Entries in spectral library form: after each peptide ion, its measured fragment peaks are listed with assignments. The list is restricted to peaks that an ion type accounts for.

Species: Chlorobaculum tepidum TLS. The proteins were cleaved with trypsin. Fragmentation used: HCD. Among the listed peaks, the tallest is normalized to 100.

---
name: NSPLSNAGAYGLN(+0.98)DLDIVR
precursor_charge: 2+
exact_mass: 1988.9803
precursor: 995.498
masses: [299.135,387.272,412.218,615.383,730.409,845.438,1015.539,1178.596,1179.609,1306.666,1578.765,1579.771]
heights: [27.5,61.0,31.7,61.8,100.0,63.0,52.4,37.6,45.6,89.0,33.0,37.4]
annotation: ["b3+","y3+","b4+","y5+","y6+","y7+","y9+","y10+","y10+ 13C","y12+","y15+","y15+ 13C"]
Est. probability: 99%